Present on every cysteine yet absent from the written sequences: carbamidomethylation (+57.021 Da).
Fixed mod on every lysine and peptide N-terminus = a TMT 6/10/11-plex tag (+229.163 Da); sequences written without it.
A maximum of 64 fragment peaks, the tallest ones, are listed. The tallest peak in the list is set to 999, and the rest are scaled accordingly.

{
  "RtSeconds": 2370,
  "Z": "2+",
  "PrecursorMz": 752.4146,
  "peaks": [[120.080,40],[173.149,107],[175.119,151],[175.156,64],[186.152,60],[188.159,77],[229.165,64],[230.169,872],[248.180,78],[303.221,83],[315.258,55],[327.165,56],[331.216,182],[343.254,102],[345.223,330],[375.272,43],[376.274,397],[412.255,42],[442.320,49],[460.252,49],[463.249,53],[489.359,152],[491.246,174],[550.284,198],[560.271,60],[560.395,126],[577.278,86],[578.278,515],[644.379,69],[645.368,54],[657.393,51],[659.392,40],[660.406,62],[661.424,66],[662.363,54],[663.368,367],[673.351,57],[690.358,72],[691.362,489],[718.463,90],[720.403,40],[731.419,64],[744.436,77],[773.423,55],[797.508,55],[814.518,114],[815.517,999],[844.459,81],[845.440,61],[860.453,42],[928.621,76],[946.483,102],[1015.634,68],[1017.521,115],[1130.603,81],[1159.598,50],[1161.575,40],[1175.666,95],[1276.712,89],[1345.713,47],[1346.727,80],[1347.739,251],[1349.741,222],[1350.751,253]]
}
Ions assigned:
175.119 → y1
230.169 → intact tag
315.258 → a1
343.254 → b1
345.223 → y3
442.320 → b2
460.252 → y4
644.379 → b4
773.423 → b5
844.459 → b6
860.453 → y8
1159.598 → b9
1161.575 → y11
Shortlist:
- LVSDEAVTN[Deamidated]GLR	strong
Chemical formula: C61[13C]4H111N16[15N]O23
Share of listed intensity explained: 22%
Cleavages seen: 8 of 11
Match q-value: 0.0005
Protein: Vang-like protein 1 (VANGL1, Q8TAA9)
Location: 465-476
Protein's organism: Homo sapiens
Order taken from the database: S3-D4, V7-T8, G10-L11

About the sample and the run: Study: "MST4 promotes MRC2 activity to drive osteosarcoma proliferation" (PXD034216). Species sampled: Homo sapiens. Enzyme: trypsin. MS/MS on Orbitrap Fusion, fragmentation by HCD.